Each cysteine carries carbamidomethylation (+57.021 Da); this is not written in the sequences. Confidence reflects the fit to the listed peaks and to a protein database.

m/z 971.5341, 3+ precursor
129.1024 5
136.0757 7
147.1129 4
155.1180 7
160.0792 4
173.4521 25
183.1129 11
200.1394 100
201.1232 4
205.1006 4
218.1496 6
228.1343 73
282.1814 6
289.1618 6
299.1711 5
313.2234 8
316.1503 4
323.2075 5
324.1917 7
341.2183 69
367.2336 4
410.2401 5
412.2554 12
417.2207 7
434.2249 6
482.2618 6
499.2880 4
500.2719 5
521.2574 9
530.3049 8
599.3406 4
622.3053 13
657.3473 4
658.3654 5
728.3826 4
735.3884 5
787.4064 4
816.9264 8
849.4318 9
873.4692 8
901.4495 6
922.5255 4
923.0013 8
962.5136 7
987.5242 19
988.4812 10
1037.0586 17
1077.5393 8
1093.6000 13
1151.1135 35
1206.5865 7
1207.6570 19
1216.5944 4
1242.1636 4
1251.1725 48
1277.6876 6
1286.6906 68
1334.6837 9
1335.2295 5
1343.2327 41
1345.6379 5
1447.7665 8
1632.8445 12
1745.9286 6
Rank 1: NLLASLDLVEVLGQLKEDINLTSSEAK (99%)
PTMs: none | Elemental formula: C127H218N32O45 | Monoisotopic mass: 2911.5754 Da | Share of listed intensity explained: 83% | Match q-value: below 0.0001 | From protein: DNA-directed RNA polymerase subunit beta' (rpoC, A0AA86AKX5) | Residues: 197-223 | Organism: Sulfurospirillum multivorans | Measured neutral mass: 2911.580 Da
Interpreted peaks: 147.1129 is y1 | 218.1496 is y2 | 434.2249 is y4 | 521.2574 is y5 | 622.3053 is y6 | 735.3884 is y7 | 849.4318 is y8 | 962.5136 is y9 | 1077.5393 is y10 | 1206.5865 is y11 | 1334.6837 is y12 | 1447.7665 is y13 | 1632.8445 is y15 | 816.9264 is y15++ | 1745.9286 is y16 | 873.4692 is y16++ | 923.0013 is y17++ | 987.5242 is y18++ | 1037.0586 is y19++ | 1093.6000 is y20++ | 1151.1135 is y21++ | 1207.6570 is y22++ | 1251.1725 is y23++ | 1286.6906 is y24++ | 1343.2327 is y25++ | 228.1343 is b2 | 341.2183 is b3 | 412.2554 is b4 | 499.2880 is b5 | 129.1024 is y1-H2O | 201.1232 is y2-NH3 | 1242.1636 is y23-H2O++ | 1277.6876 is y24-H2O++ | 323.2075 is b3-H2O | 324.1917 is b3-NH3 | 482.2618 is b5-NH3 | 922.5255 is b9-NH3 | 200.1394 is a2 | 313.2234 is a3 | 299.1711 is internal LGQ | 316.1503 is internal SLD

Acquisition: Organisms in this study: Sulfurospirillum multivorans and Sulfurospirillum cavolei NBRC 109482. The sample: material: cells; extract: crude extract, short SDS gel cleanup. The proteins had been digested by trypsin. Fragment spectra were generated by HCD and measured on Orbitrap Fusion.